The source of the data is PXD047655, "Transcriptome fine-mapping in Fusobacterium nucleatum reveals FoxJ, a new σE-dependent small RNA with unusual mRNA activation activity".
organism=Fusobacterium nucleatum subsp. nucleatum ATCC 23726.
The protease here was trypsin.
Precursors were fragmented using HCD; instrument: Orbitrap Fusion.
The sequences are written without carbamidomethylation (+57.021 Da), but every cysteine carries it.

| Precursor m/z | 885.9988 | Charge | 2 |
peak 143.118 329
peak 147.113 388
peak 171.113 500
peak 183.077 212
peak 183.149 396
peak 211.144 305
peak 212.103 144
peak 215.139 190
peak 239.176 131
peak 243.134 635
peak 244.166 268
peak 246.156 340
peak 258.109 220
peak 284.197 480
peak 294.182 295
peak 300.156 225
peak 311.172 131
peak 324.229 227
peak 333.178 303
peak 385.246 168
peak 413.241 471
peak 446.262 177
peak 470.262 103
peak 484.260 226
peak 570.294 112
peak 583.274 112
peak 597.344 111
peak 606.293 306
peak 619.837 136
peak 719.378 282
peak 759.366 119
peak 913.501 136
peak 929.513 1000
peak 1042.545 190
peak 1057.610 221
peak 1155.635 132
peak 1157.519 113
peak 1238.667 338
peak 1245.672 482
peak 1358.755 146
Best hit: AVLEIGMKPILCIGEK
How sure: 99%
PTMs: only the fixed ones; Elemental formula: C79H139N19O22S2; Mass error: +2.7 ppm; Intensity explained: 70%; Backbone bonds with an ion: 11 of 15; Residues the ladder does not order: A1-V2, G6-M7, P9-I10, G14-E15
Peaks accounted for:
143.118 → a2
147.113 → y1
171.113 → b2
183.149 → internal-PI-CO
211.144 → internal-PI
215.139 → internal-LE-CO
243.134 → internal-LE
284.197 → b3
300.156 → internal-EIG
324.229 → internal-PIL
333.178 → y3
385.246 → a4
413.241 → b4
446.262 → y4
484.260 → internal-PILC
597.344 → internal-PILCI
606.293 → y5
719.378 → y6
929.513 → y8
1057.610 → y9
1245.672 → y11
1358.755 → y12